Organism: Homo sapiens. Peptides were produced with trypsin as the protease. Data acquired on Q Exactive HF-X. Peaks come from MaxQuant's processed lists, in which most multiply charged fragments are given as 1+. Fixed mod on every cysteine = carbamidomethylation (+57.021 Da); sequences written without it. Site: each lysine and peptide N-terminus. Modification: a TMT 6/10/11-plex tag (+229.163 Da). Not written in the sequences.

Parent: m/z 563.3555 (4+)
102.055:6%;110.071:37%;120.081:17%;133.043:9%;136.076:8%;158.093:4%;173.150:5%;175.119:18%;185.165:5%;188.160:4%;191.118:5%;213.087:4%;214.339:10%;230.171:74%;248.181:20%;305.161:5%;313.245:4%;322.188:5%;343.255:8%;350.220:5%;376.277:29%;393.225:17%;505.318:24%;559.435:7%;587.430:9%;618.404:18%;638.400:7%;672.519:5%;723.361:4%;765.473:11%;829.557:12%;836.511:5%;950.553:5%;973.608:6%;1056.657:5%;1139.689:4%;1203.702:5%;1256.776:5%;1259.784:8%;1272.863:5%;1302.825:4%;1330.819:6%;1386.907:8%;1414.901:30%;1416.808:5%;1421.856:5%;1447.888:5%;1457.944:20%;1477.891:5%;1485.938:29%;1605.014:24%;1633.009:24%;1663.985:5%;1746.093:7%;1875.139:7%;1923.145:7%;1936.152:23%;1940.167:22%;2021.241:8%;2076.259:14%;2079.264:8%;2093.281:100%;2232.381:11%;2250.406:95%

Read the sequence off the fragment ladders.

Charge 4+ and m/z 563.3555 put the neutral mass of the precursor at 2249.393 Da.

For the y series, read from the C-terminus and start from water plus a proton (19.018):
y1 376.277: +357.259 = K(+229.16)
y2 505.318: +129.041 = E
y3 618.404: +113.086 = L/I
y4 765.473: +147.069 = F
y5 836.511: +71.038 = A
y6 950.553: +114.042 = N
y8 1421.856: +471.303 = maybe K(+229.16) + N; order not shown
y10 1663.985: +242.129 = maybe E + L/I; order not shown
Between the last y ion and the whole peptide (MH+): 586.42 = K(+229.16) with the terminal +229.16

Here is the b series, read from the N-terminus and starting from a proton (1.007):
b1 587.430: +586.423 = K(+229.16) with the terminal +229.16
b3 829.557: +242.127 = maybe E + L/I; order not shown
b 1414.901: +585.344 = a gap, left open
b 1485.938: +71.037 = A
b 1633.009: +147.071 = F
b 1746.093: +113.084 = L/I
b 1875.139: +129.046 = E
From the final b ion to the whole peptide (MH+ minus water): 357.25 = K(+229.16)

Together the steps give K<gap 242.127><gap 471.303>NAFLEK, with each open stretch written as its mass. I and L are not distinguished.

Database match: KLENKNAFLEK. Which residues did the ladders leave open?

242.127 Da is LE, whose residues add up to 242.127.
471.303 Da is NK(tmt), whose residues add up to 471.301.
Total: 2249.392 Da calculated, 2249.393 Da from the precursor.

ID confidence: high
Interpreted peaks: 102.055 (Imm-E); 120.081 (Imm-F); 230.171 (whole tag); 376.277 (y1); 505.318 (y2); 559.435 (a1); 587.430 (b1); 618.404 (y3); 672.519 (a2); 765.473 (y4); 829.557 (b3); 836.511 (y5); 950.553 (y6); 1386.907 (a6); 1414.901 (b6); 1421.856 (y8); 1457.944 (a7); 1485.938 (b7); 1605.014 (a8); 1633.009 (b8); 1663.985 (y10); 1746.093 (b9); 1875.139 (b10); 2250.406 (parent)